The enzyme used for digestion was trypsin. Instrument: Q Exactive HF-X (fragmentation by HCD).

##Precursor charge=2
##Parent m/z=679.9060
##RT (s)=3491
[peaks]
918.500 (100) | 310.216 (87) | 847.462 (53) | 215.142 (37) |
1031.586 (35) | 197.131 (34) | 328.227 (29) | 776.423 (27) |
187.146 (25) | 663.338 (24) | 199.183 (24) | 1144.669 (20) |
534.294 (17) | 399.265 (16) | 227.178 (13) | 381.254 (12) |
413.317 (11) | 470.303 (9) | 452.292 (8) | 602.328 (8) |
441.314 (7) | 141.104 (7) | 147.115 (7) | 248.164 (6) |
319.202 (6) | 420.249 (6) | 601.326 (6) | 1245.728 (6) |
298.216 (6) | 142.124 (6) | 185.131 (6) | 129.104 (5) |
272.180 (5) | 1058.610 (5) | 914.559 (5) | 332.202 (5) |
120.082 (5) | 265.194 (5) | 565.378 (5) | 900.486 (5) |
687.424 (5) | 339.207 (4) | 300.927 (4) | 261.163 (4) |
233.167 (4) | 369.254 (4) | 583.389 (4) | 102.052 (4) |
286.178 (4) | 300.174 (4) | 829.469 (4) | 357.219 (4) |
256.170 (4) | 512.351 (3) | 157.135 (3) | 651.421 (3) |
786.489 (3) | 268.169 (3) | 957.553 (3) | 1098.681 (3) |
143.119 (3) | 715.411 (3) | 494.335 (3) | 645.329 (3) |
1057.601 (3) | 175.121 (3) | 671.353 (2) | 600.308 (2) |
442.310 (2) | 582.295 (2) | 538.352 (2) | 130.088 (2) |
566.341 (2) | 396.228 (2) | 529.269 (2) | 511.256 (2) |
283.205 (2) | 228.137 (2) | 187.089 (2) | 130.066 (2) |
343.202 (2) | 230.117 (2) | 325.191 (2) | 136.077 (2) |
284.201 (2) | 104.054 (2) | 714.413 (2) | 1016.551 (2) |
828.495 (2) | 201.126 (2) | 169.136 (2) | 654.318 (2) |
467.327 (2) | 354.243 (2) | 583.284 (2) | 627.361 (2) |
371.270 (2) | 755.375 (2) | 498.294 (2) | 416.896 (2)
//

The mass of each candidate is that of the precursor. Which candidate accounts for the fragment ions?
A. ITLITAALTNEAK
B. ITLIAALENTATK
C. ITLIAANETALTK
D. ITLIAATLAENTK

ITLIAALENTATK, option B. Matching b and y ions: 8 for A, 17 for B, 13 for C and 13 for D.

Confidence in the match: firm, 99%
Fragment annotation:
mz,ion
147.115,y1
248.164,y2
319.202,y3
420.249,y4
534.294,y5
663.338,y6
776.423,y7
847.462,y8
918.500,y9
1031.586,y10
1144.669,y11
1245.728,y12
215.142,b2
328.227,b3
441.314,b4
512.351,b5
583.389,b6
129.104,y1-18
130.088,y1-17
645.329,y6-18
900.486,y9-18
197.131,b2-18
310.216,b3-18
494.335,b5-18
565.378,b6-18
187.146,a2
413.317,a4
157.135,internal IA-28
185.131,internal IA
199.183,internal LI-28
227.178,internal LI
256.170,internal IAA
298.216,internal LIA
369.254,internal LIAA
399.265,internal TLIA
Probably co-isolated: IFAIQVGIQTLR [z=2] - y1 175.121, b2 261.163, b3 332.202, y6 687.424, y7 786.489, y8 914.559, y10 1098.681